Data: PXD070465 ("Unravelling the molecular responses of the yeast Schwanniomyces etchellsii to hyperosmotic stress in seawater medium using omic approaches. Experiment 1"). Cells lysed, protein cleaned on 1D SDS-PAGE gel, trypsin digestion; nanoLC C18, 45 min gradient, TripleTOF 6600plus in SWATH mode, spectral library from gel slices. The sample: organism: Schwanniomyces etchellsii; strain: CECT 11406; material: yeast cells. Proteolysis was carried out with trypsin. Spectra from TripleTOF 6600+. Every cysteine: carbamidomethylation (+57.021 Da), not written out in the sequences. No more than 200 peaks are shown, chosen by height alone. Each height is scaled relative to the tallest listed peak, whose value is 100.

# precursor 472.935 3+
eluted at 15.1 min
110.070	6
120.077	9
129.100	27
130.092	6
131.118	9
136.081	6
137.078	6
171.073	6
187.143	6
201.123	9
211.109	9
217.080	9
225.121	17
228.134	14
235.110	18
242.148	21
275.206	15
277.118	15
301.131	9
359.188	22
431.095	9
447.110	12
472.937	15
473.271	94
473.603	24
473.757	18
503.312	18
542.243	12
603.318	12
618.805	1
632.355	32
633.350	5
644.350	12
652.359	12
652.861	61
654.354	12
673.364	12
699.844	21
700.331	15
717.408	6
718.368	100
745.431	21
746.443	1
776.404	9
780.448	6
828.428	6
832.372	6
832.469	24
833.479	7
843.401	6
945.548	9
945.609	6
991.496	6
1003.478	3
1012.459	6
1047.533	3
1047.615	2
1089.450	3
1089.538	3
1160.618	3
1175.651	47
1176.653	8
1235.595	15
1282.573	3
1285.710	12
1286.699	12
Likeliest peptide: LQETLSIEEVKK
Assignment confidence: high, 99%
Calculated mass: 1415.7872 Da
Explained intensity: 30%
Bond coverage: 8 of 11
Fragment assignments: 129.100 (y1-H2O+) | 225.121 (b2-NH3+) | 242.148 (b2+) | 275.206 (y2+) | 503.312 (y4+) | 632.355 (y5+) | 652.359 (y11++) | 654.354 (b6-H2O+) | 745.431 (y6+) | 832.469 (y7+) | 833.479 (y7+ isotope) | 945.548 (y8+) | 1175.651 (y10+) | 1176.653 (y10+ isotope) | 1285.710 (y11-H2O+) | 1286.699 (y11-NH3+)